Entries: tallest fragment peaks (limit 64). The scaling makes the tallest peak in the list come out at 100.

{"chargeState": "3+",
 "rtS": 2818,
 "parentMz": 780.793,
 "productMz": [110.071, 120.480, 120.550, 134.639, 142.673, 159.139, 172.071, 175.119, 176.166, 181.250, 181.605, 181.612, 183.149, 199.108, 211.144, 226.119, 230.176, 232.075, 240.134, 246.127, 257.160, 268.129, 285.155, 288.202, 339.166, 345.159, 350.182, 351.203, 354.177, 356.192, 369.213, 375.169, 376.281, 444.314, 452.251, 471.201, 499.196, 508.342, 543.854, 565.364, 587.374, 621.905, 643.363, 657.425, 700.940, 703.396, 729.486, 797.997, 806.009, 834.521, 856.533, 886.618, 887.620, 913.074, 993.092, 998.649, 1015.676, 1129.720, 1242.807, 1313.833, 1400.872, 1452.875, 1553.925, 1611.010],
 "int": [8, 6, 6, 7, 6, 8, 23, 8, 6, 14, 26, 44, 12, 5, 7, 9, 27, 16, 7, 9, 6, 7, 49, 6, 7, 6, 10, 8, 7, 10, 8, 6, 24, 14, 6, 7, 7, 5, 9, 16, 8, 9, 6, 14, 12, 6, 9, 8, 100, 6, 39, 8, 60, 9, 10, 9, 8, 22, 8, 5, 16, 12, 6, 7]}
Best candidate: NGLAC[+57.0215]ITPISALNQPGK[+229.1629]K[+229.1629], 99%
PTMs: carbamidomethylation on C5, a TMT 6/10/11-plex tag on K17 and a TMT 6/10/11-plex tag on K18 | Chemical formula: C97[13C]8H180N26[15N]2O29S | Intensity explained: 63% | Backbone bonds with an ion: 13 of 17 | Source protein: Succinate dehydrogenase iron-sulfur subunit (sdhB, P07014) | Protein positions: 71-88 | Organism: Escherichia coli | Measured neutral mass: 2339.357 Da
Ion assignments: 172.071: b2, 183.149: internal-PI-CO, 199.108: internal-TP, 211.144: internal-PI, 226.119: internal-QP, 232.075: internal-AC[+57.0215], 257.160: a3, 268.129: b3-NH3, 285.155: b3, 339.166: b4-NH3, 345.159: internal-LAC[+57.0215], 356.192: b4, 376.281: y1, 444.314: y4²⁺, 499.196: b5-NH3, 508.342: y5²⁺, 565.364: y6²⁺, 621.905: y7²⁺, 657.425: y8²⁺, 700.940: y9²⁺, 806.009: y11²⁺, 856.533: y12²⁺, 887.620: y4, 913.074: y13²⁺, 993.092: y14²⁺, 998.649: y5-NH3, 1015.676: y5, 1129.720: y6, 1242.807: y7, 1313.833: y8, 1400.872: y9, 1611.010: y11

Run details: The origin of the sample is Escherichia coli. The sample: strain: DH5-alpha; material: cell lysate digest; medium: LB broth. The enzyme used for digestion was trypsin. Fragment spectra were generated by HCD and measured on Orbitrap Fusion.